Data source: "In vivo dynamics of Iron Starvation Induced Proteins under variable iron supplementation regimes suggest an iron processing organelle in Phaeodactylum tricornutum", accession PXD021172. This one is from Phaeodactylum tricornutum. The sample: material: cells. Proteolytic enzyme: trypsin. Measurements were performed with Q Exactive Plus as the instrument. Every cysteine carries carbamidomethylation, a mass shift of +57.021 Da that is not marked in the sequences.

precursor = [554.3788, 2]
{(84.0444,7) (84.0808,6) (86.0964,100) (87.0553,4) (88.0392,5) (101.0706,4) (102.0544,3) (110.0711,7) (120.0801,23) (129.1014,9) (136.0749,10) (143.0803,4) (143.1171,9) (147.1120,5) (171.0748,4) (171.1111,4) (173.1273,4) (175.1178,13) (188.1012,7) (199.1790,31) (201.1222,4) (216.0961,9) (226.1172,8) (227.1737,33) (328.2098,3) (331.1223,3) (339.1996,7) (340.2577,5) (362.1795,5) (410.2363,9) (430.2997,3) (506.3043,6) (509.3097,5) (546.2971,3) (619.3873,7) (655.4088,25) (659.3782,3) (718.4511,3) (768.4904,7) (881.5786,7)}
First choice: ILILPQLAVK
Match probability: 99%
Elemental formula: C54H98N12O12 | Theoretical neutral mass: 1106.7427 Da | Bonds covered: 5 of 9 | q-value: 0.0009 | Taxon: Phaeodactylum tricornutum | Precursor neutral mass: 1106.743 Da | Stretches of unproven order: P5-Q6, L7-V9
Interpreted peaks: [(86.0964, "immonium L/I"), (227.1737, "b2"), (199.1790, "a2"), (655.4088, "y6"), (143.1171, "internal AV-CO"), (129.1014, "y1-H2O"), (410.2363, "internal PQLA"), (226.1172, "internal PQ"), (881.5786, "y8"), (339.1996, "internal LPQ"), (768.4904, "y7"), (84.0444, "immonium Q-NH3"), (84.0808, "immonium K-NH3"), (340.2577, "b3"), (147.1120, "y1"), (101.0706, "immonium Q"), (171.1111, "internal AV"), (430.2997, "y4"), (328.2098, "y6++")]